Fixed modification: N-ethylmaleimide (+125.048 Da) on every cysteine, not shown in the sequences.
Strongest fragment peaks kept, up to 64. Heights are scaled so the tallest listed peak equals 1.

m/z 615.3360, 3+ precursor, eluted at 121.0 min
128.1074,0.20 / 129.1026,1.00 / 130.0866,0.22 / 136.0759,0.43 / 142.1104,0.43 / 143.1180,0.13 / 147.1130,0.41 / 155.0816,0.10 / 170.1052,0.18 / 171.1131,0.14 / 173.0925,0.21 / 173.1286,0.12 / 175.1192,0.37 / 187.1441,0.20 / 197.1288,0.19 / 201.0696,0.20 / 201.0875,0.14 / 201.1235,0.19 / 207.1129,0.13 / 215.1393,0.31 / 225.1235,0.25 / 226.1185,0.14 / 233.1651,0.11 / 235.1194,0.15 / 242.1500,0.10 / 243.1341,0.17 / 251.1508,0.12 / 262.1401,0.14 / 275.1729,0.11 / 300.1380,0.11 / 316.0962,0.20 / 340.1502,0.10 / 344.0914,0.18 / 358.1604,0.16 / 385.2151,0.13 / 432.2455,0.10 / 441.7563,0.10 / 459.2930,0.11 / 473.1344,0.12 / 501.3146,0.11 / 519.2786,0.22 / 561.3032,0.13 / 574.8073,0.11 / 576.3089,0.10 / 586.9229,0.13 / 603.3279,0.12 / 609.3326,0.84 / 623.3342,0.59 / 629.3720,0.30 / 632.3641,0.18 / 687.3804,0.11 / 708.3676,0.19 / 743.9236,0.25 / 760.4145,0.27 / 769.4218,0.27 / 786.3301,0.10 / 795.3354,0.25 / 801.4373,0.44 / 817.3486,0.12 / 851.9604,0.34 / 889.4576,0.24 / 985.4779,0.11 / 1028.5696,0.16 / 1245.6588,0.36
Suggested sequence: [Acetyl]-VTDLKPHEIHISGLDK, probability 0.85
Elemental formula: C82H134N22O26 | Calculated monoisotopic mass: 1842.9840 Da | Precursor mass error: +1.2 ppm | Cleavages seen: 13 of 15 | Protein: Nuclear pore membrane glycoprotein 210 (Gp210, A1Z6H7) | Protein positions: 1673-1688 | Taxon: Drosophila melanogaster | Neutral mass: 1842.986 Da | Residues the ladder does not order: H7-E8, G13-L14
Interpreted peaks: 129.10 y1-H2O, 130.09 y1-NH3, 143.12 GL-CO internal, 147.11 y1, 171.11 GL internal, 173.13 IS-CO internal, 201.12 IS internal, 215.14 a2, 225.12 b2-H2O, 235.12 PH internal, 243.13 b2, 251.15 IH internal, 262.14 y2, 340.15 b3-H2O, 358.16 b3, 385.22 y7++, 432.25 y4, 441.76 y8++, 519.28 y5, 574.81 y10++, 609.33 parent-H2O+++, 623.33 y11++, 632.36 y6, 687.38 y12++, 743.92 y13++, 769.42 y7, 801.44 y14++, 851.96 y15++, 1245.66 y11

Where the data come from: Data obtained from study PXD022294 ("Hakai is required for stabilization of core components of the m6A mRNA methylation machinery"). The analysed material came from Drosophila melanogaster. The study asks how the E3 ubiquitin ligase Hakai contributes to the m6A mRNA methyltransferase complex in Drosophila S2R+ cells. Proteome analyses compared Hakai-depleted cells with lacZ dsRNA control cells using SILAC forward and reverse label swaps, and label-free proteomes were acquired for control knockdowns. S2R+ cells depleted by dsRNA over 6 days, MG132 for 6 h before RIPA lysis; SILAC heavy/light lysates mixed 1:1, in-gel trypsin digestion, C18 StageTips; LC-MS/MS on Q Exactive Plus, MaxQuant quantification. Recorded for this sample: strain: S2R+; material: cells; genotype: control knockdown (lacZ dsRNA). Digested with trypsin. Tandem mass spectra were obtained on Q Exactive Plus by means of HCD fragmentation.